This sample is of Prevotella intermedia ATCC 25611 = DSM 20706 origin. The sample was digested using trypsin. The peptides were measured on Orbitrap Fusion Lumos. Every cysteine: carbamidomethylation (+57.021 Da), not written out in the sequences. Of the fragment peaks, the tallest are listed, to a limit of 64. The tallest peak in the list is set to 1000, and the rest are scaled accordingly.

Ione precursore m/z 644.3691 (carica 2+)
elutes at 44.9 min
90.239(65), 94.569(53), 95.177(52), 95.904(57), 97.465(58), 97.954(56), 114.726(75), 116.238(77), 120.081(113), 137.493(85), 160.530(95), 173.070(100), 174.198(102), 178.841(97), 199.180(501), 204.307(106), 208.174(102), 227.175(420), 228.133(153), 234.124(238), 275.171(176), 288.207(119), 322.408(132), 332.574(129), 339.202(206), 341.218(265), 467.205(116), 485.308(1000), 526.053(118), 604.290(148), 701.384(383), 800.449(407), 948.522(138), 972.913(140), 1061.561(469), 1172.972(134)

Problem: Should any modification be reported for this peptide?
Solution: None to report.

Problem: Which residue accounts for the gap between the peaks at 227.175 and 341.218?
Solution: Here the gap is 114.043, a match for asparagine (N) with its residue mass of 114.043.

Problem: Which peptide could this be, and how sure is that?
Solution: ILNFVTDPLQK
Confidence in the match: 0.99
Other candidates: nothing close

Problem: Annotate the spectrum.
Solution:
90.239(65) [?], 94.569(53) [?], 95.177(52) [?], 95.904(57) [?], 97.465(58) [?], 97.954(56) [?], 114.726(75) [?], 116.238(77) [?], 120.081(113) [immonium F], 137.493(85) [?], 160.530(95) [?], 173.070(100) [?], 174.198(102) [?], 178.841(97) [?], 199.180(501) [a2+], 204.307(106) [?], 208.174(102) [?], 227.175(420) [b2+], 228.133(153) [int. LN], 234.124(238) [?], 275.171(176) [y2+], 288.207(119) [?], 322.408(132) [?], 332.574(129) [?], 339.202(206) [int. PLQ], 341.218(265) [b3+], 467.205(116) [?], 485.308(1000) [y4+], 526.053(118) [?], 604.290(148) [?], 701.384(383) [y6+], 800.449(407) [y7+], 948.522(138) [?], 972.913(140) [?], 1061.561(469) [y9+], 1172.972(134) [?]

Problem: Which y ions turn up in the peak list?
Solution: y2, y4, y6, y7 and y9.